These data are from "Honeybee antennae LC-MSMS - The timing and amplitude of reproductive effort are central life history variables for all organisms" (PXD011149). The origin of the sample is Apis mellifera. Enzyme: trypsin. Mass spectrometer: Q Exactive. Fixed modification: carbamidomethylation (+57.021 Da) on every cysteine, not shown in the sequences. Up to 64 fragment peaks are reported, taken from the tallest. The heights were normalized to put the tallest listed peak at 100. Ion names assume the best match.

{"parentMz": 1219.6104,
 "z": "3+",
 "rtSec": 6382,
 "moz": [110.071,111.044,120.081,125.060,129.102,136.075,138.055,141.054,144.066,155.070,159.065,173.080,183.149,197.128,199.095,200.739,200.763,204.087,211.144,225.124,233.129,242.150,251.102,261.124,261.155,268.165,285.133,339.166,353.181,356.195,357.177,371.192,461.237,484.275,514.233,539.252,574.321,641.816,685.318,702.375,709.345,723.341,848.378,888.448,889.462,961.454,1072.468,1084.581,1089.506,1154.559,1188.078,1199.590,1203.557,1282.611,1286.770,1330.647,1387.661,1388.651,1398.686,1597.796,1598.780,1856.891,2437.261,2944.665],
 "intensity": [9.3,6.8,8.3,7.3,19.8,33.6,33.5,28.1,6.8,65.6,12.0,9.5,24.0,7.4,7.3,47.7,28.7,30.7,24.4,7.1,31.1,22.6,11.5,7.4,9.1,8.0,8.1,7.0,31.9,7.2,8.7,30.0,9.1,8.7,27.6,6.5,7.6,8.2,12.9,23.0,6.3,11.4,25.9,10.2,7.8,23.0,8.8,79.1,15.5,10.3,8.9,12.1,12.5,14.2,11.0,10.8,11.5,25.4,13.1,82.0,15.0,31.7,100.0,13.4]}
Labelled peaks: 261.155 y2 +NK; 461.237 y4 +AE; 574.321 y5 +L; 702.375 y6 +Q; 888.448 y7 +W; 1084.581 y9 +PV; 1199.590 y10 +D; 1330.647 y11 +M; 1387.661 y12 +G; 1597.796 y14 +PI; 371.192 b3 +ELQ; 484.275 b4 +L; 1154.559 b10; 1282.611 b11 +Q; 641.816 b11++; 723.341 b12++ +Y; 1598.780 b27++; 129.102 y1-H2O; 685.318 y12-H2O++; 225.124 b2-H2O; 353.181 b3-H2O; 268.165 PIG internal; 514.233 PIGMD internal; 136.075 imm(Y)
Putative peptide: ELQLNPSDKEQYLQIPYPIGMDPVWQLAENK
Estimated confidence: 99%
Elemental formula: C166H254N40O51S
Theoretical neutral mass: 3655.8232 Da
Error: -3.8 ppm
Bonds covered: 15 of 30
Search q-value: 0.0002
Precursor neutral mass: 3655.809 Da
Residues whose order the peaks leave open: E1-Q3, N5-E10, L13-Y17, P18-I19, P23-V24, A28-E29, N30-K31